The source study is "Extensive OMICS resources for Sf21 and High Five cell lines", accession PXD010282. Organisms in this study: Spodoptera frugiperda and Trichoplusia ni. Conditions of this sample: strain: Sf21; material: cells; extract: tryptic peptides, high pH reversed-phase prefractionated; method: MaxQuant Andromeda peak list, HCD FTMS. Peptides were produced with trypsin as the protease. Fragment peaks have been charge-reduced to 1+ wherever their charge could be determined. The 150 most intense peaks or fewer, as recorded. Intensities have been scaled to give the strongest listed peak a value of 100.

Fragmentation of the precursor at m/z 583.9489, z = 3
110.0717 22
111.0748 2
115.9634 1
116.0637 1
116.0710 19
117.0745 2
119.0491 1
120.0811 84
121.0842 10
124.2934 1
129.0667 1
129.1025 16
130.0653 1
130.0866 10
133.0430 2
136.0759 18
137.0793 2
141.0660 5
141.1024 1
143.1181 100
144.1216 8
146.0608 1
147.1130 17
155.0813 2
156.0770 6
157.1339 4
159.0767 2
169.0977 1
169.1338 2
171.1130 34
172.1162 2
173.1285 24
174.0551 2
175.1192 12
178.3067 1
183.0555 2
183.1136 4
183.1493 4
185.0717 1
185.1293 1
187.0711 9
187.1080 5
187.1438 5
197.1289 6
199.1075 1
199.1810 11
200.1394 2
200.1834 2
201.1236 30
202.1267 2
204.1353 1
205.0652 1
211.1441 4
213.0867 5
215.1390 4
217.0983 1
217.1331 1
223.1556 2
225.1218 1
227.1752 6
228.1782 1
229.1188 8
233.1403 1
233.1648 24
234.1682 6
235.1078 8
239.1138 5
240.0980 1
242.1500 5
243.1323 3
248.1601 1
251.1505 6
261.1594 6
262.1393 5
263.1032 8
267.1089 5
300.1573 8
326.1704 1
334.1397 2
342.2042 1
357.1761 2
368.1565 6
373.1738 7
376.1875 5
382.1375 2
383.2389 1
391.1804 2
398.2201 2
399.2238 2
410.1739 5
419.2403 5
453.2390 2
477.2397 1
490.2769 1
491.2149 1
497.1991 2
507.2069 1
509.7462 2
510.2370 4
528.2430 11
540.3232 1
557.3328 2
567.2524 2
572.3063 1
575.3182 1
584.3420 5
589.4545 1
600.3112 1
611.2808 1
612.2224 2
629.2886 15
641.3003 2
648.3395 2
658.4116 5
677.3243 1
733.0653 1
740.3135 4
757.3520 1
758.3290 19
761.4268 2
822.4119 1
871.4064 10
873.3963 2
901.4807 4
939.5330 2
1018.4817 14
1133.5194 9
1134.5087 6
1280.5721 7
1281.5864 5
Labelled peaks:
imm H: 110.0717
imm H isotope: 111.0748
imm F: 120.0811
imm F isotope: 121.0842
y1-H2O: 129.1025
y1-NH3: 130.0866
a2: 143.1181
a2 isotope: 144.1216
y1: 147.1130
int AD-CO: 159.0767
b2: 171.1130
b2 isotope: 172.1162
int AD: 187.0711
int DI-CO: 201.1236
int DI-CO isotope: 202.1267
int IE-CO: 215.1390
int IE-H2O: 225.1218
int DI: 229.1188
int IF-CO: 233.1648
int IF-CO isotope: 234.1682
int FD-CO: 235.1078
int TH: 239.1138
b3: 242.1500
int IE: 243.1323
int IF: 261.1594
y2: 262.1393
int FD: 263.1032
int HE: 267.1089
int ADI: 300.1573
b4: 357.1761
int ETH: 368.1565
y3-H2O: 373.1738
int DIF: 376.1875
int HED: 382.1375
y3: 391.1804
int VADI: 399.2238
int DIFD: 491.2149
int ETHE: 497.1991
y8++: 509.7462
y4-H2O: 510.2370
y4: 528.2430
y9++: 567.2524
y5-H2O: 611.2808
y5: 629.2886
y6-H2O: 740.3135
y6: 758.3290
y7: 871.4064
y8: 1018.4817
y9: 1133.5194
y10: 1280.5721
y10 isotope: 1281.5864
Rank 1: AVADIFDFIETHEDK
P(correct): 0.99
Next best: none close
Explained intensity: 70%
Termini: one end was not made by the enzyme
Residues the ladder does not order: A1-V2